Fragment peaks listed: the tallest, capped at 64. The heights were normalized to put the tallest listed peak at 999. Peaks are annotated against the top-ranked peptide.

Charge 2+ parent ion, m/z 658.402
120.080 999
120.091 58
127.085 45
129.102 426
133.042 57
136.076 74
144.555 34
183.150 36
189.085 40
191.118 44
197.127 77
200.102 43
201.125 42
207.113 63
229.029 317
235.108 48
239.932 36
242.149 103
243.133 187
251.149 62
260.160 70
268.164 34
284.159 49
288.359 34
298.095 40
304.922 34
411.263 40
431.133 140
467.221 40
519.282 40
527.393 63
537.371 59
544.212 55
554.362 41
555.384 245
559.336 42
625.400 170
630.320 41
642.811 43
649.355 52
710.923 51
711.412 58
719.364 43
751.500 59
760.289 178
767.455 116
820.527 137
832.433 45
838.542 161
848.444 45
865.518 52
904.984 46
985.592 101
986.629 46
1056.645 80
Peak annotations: {"Imm-F": 120.080, "b5": 555.384, "y2-NH3": 243.133, "b8": 838.542, "b8-H2O": 820.527, "y2-H2O": 242.149, "b9": 985.592, "b10": 1056.645, "internal PV": 197.127, "y2": 260.160, "internal SF-CO": 207.113, "a5": 527.393, "b7": 751.500, "b5-H2O": 537.371, "internal PVS": 284.159, "internal SF": 235.108, "internal AQ": 200.102, "internal PVSFAQ": 630.320, "b8-NH3++": 411.263}
Top candidate: KLVTLPVSFAQL
P(correct): 0.90
PTMs: none; Calculated monoisotopic mass: 1314.7911 Da; Explained intensity: 49%; Bond coverage: 5 of 11; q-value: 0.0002; Source protein: Leucine-rich repeat-containing protein 59 (LRRC59, Q96AG4); Order not shown by the fragments: K1-L5, P6-V7, Q11-L12

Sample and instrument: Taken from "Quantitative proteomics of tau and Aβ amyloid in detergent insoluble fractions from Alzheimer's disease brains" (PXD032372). Organism of origin: Homo sapiens. Recorded for this sample: material: frontal cortex; clinical group: Alzheimer's disease. Proteins were digested with Lys-N. Instrument and fragmentation method: Orbitrap Eclipse, HCD.